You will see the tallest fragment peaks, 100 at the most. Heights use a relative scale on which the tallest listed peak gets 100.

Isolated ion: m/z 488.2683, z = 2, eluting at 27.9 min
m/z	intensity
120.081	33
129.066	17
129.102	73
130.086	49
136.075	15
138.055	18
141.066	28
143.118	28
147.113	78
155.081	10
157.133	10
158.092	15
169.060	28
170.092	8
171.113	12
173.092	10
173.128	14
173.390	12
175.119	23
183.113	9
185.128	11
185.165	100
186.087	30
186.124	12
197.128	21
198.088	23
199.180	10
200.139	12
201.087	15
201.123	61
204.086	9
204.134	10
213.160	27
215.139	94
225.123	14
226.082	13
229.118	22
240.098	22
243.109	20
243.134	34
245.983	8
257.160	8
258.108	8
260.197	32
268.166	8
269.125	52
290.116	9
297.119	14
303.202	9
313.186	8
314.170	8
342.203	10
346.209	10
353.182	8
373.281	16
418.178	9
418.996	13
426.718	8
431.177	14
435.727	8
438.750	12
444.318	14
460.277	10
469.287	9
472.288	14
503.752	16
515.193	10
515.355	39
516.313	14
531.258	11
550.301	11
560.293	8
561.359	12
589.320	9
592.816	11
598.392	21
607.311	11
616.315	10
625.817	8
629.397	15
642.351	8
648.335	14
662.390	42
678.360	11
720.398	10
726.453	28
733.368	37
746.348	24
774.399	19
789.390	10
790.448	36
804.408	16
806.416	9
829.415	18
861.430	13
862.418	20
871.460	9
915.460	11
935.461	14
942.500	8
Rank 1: ANGAM(+15.99)AALLK
Estimated confidence: 0.99
Elemental formula: C41H74N12O13S
Error: +0.1 ppm
Order taken from the database: A1-N2
Fragment annotation:
y1 +K: 147.113
y2 +L: 260.197
y3 +L: 373.281
y4 +A: 444.318
y5 +A: 515.355
y6 +M(+15.99): 662.390
y8 +GA: 790.448
b2 +AN: 186.087
b3 +G: 243.109
y1-H2O: 129.102
y1-NH3: 130.086
y6-CH4SO: 598.392
y8-CH4SO: 726.453
b2-NH3: 169.060
b3-NH3: 226.082
b4-NH3: 297.119
b6-NH3: 515.193
a2: 158.092
internal-AM(+15.99)A: 290.116

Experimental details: Experimental condition: organism: human gut microbiota; material: fecal microbes (stool). Protease for the digest: trypsin. The spectra come from Orbitrap Fusion, and fragmentation was by HCD.